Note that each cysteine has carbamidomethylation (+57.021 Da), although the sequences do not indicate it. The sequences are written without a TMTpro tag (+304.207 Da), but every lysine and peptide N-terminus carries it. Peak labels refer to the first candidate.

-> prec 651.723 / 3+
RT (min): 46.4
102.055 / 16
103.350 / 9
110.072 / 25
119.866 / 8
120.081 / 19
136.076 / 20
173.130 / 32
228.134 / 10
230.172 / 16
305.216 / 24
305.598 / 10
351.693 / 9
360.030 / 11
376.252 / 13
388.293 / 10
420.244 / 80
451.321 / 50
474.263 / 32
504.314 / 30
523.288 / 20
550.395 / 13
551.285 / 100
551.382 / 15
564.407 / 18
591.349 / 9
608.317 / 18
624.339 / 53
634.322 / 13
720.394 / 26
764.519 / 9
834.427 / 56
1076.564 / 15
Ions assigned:
| m/z | ion |
|---|---|
| 102.055 | imm E |
| 305.216 | intact tag |
| 376.252 | b1 |
| 451.321 | y1 |
| 504.314 | b2 |
| 564.407 | y2 |
| 591.349 | b3 |
| 720.394 | b4 |
| 764.519 | y4 |
| 834.427 | b5 |
| 1076.564 | b7 |
Rank 1: AQSENLELLSLK (secure)
Chemical formula: C74[13C]14H151N17[15N]4O27
Monoisotopic mass: 1952.1439 Da
Order not shown by the fragments: L6-E7, L9-S10

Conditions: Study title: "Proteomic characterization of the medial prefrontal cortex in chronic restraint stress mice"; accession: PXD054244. The sample was prepared from Mus musculus. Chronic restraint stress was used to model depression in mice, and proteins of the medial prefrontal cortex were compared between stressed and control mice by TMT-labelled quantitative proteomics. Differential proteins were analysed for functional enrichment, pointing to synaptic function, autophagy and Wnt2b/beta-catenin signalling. Recorded for this sample: material: medial prefrontal cortex. For digestion, trypsin was used. Instrument | Orbitrap Fusion Lumos.